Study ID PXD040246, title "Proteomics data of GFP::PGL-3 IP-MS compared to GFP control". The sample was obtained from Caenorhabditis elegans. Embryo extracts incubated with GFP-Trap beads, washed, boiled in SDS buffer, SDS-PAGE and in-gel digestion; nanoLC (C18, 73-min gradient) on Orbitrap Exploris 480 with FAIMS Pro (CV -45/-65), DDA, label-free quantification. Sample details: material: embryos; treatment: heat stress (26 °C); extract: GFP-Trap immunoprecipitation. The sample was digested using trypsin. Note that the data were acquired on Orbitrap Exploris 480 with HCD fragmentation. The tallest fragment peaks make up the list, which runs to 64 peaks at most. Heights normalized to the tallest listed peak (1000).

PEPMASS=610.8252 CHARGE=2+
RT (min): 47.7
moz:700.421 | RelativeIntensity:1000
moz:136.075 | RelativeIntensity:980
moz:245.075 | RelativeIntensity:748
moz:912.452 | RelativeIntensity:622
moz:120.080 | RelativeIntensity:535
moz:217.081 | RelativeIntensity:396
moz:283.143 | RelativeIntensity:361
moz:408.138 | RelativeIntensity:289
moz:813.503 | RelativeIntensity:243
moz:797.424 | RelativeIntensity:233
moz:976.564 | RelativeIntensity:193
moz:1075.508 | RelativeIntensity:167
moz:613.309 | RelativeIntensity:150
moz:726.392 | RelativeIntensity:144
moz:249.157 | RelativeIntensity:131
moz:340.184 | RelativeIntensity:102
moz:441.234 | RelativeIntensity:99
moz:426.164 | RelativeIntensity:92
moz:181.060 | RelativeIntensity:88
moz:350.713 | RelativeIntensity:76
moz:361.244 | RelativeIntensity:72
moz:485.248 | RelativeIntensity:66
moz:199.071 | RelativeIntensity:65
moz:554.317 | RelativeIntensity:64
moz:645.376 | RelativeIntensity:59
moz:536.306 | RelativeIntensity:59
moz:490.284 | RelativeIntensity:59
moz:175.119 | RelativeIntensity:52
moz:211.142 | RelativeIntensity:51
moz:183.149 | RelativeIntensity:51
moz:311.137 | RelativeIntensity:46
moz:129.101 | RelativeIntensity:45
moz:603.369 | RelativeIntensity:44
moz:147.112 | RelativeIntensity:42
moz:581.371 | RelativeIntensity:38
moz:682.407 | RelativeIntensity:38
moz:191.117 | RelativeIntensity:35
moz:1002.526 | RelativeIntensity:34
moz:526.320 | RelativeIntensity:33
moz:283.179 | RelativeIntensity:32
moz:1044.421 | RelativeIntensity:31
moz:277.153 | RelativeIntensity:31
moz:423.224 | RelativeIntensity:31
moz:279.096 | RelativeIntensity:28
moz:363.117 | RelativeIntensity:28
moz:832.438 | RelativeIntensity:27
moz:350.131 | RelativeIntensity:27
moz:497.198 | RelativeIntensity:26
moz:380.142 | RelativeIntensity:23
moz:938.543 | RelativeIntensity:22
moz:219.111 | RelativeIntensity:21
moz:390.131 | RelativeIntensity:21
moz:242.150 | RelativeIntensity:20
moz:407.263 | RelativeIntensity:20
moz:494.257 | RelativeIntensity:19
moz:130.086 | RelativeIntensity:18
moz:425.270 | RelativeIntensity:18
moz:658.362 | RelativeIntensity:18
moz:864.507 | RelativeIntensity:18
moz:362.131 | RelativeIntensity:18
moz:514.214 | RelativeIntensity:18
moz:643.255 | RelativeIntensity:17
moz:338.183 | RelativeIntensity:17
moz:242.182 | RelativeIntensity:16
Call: DEYLPLETLK
Confidence in the match: very high, 99%
Mods: none
Formula: C56H89N11O19
Monoisotopic mass: 1219.6336 Da
Cleavages seen: 7 of 9
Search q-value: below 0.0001
Protein: Cyclin-dependent kinase 1 (cdk-1, P34556)
Residues: 115-124
Stretches of unproven order: D1-E2, T8-L9
What each peak is:
| m/z | ion |
|---|---|
| 129.101 | y1-H2O+ |
| 130.086 | y1-NH3+ |
| 136.075 | imm Y |
| 147.112 | y1+ |
| 183.149 | int. LP-CO |
| 211.142 | int. LP |
| 217.081 | a2+ |
| 245.075 | b2+ |
| 249.157 | int. YL-CO |
| 277.153 | int. YL |
| 340.184 | int. PLE |
| 350.713 | y6++ |
| 361.244 | y3+ |
| 380.142 | a3+ |
| 390.131 | b3-H2O+ |
| 408.138 | b3+ |
| 441.234 | int. PLET |
| 490.284 | y4+ |
| 554.317 | int. PLETL |
| 603.369 | y5+ |
| 682.407 | y6-H2O+ |
| 700.421 | y6+ |
| 813.503 | y7+ |
| 976.564 | y8+ |